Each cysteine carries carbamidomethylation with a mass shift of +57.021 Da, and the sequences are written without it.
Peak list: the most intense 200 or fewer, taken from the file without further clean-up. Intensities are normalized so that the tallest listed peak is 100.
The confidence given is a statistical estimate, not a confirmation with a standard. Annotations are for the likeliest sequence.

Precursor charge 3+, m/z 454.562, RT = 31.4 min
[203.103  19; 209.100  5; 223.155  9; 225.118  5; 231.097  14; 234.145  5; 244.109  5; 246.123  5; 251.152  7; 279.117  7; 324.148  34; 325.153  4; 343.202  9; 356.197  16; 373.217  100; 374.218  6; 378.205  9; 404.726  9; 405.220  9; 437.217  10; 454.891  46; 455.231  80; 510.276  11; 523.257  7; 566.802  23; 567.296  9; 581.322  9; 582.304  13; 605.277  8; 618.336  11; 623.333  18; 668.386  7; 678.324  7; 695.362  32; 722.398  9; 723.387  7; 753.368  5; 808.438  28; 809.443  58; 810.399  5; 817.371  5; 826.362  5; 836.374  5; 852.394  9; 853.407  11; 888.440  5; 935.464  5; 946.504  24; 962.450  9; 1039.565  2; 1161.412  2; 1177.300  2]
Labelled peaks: 373.217 is y3 +PTR | 510.276 is y4 +H | 581.322 is y5 +A | 695.362 is y6 +N | 808.438 is y7 +L | 404.726 is y7^2 | 231.097 is b2 +TE | 852.394 is b7 | 356.197 is y3-17 | 678.324 is y6-17 | 203.103 is a2 | 223.155 is int. HL-28 | 251.152 is int. HL | 374.218 is y3 iso1
Ranked matches:
- TEWHLNAHPTR	0.99
Share of listed intensity explained: 36%
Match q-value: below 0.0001
Observed mass: 1360.664 Da
Residues whose order the peaks leave open: T1-E2, W3-H4, P9-R11

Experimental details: The sample was obtained from Oncorhynchus mykiss. The sample: material: posterior intestinal mucosa; treatment: mock exposure (sterile tryptic soya broth); time: 3 days post exposure; extract: FASP tryptic digest. Protease for the digest: trypsin. Instrument | TripleTOF 5600.